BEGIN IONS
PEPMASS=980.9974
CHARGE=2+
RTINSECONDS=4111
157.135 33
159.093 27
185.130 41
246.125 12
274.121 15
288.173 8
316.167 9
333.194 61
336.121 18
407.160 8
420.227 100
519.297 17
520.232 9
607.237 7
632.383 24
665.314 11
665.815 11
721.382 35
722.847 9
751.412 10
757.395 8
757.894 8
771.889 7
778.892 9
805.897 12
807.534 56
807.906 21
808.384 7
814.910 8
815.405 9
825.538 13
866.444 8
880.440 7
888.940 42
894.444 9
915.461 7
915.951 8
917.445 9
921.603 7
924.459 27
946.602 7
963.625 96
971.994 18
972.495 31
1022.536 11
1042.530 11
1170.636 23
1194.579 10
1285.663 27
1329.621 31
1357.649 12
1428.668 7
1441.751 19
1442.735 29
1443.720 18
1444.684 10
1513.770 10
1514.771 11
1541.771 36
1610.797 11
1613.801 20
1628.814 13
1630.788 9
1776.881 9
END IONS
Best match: IAYGDGVDKH[Carbamidomethyl]TDLVSWK
Assignment confidence: uncertain
Could also be: IAYGDGVDKHTD[Carbamidomethyl]LVSWK (outside chance); IAYGDGVDK[Carbamidomethyl]HTDLVSWK (outside chance)
Peak annotations, assuming the first: 157.14 -> a2, 159.09 -> imm W, 185.13 -> b2, 246.13 -> internal SW-CO, 274.12 -> internal SW, 316.17 -> y2-NH3, 333.19 -> y2, 336.12 -> internal YGD, 407.16 -> internal AYGD, 420.23 -> y3, 519.30 -> y4, 632.38 -> y5, 665.31 -> b12++, 665.82 -> b12++ isotope, 721.38 -> y12++, 778.89 -> y13++, 805.90 -> b15-H2O++, 814.91 -> b15++, 815.41 -> b15++ isotope, 888.94 -> y15++, 915.46 -> y16-H2O++, 915.95 -> y16-NH3++, 924.46 -> y16++, 971.99 -> prec-H2O++, 972.50 -> prec-NH3++, 1042.53 -> y8, 1170.64 -> y9, 1285.66 -> y10, 1329.62 -> b12, 1441.75 -> y12, 1513.77 -> a14, 1514.77 -> a14 isotope, 1541.77 -> b14, 1610.80 -> b15-H2O, 1613.80 -> y14, 1628.81 -> b15, 1776.88 -> y15

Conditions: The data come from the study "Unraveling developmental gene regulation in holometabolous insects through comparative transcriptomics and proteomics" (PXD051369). The sample was sourced from Bombyx mori. Experimental condition: material: whole animal; time: egg, freshly laid (white); stage: egg. Proteolytic enzyme: trypsin. MS instrument: Orbitrap Exploris 480 | fragmentation: HCD.